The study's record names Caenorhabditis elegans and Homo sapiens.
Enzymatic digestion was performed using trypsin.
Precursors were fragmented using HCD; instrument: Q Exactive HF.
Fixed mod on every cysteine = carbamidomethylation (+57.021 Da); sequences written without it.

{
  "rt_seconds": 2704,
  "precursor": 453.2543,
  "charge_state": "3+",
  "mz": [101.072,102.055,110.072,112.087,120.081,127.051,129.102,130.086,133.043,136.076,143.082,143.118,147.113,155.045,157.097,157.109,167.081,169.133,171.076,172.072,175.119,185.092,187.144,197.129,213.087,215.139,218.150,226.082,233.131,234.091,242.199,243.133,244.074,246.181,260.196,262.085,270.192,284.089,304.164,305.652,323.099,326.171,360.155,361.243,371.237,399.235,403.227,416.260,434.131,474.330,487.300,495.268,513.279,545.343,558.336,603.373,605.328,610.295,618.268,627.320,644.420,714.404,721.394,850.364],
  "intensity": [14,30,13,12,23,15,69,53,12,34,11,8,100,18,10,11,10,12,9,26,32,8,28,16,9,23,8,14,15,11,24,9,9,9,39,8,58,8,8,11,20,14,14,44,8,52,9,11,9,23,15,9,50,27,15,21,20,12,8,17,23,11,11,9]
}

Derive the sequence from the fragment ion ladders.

Precursor m/z 453.2543 at 3+ works out to 1356.741 Da neutral mass.

y series, reading in from the C-terminus, initial value water plus a proton (19.018):
y1 147.113: +128.095 = K
y2 260.196: +113.083 = L/I
y3 361.243: +101.047 = T
y4 474.330: +113.087 = L/I
y5 603.373: +129.043 = E
Delta (MH+ - last y): 754.38 = residues left unassigned

Start at 1.007 (a proton) and follow the b series from the N-terminus:
b2 270.192: +269.185 = possibly L/I + R
b3 399.235: +129.043 = E
b4 513.279: +114.044 = N
b5 627.320: +114.041 = N

Joining the ladders at b 627.320 and y 603.373: 128.06 = Q

Sequence with mass gaps: [269.185 Da]ENNQELTLK. Read L as L or I.

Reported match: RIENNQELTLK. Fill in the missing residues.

RI accounts for the 269.185 gap (calc. 269.185).
The whole peptide comes to 1356.736 Da, against 1356.741 measured.

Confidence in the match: secure
Annotated peaks: 147.113 -> y1 | 129.102 -> y1-H2O | 270.192 -> b2 | 130.086 -> y1-NH3 | 399.235 -> b3 | 513.279 -> b4 | 361.243 -> y3 | 260.196 -> y2 | 102.055 -> immonium E | 187.144 -> internal-LT-CO | 242.199 -> a2 | 474.330 -> y4 | 215.139 -> internal-LT | 603.373 -> y5 | 627.320 -> b5 | 197.129 -> internal-LT-H2O | 101.072 -> immonium Q | 610.295 -> b5-NH3 | 112.087 -> immonium R-NH3 | 714.404 -> y6-NH3 | 305.652 -> b5-NH3++ | 243.133 -> internal-IE | 495.268 -> b4-H2O | 371.237 -> a3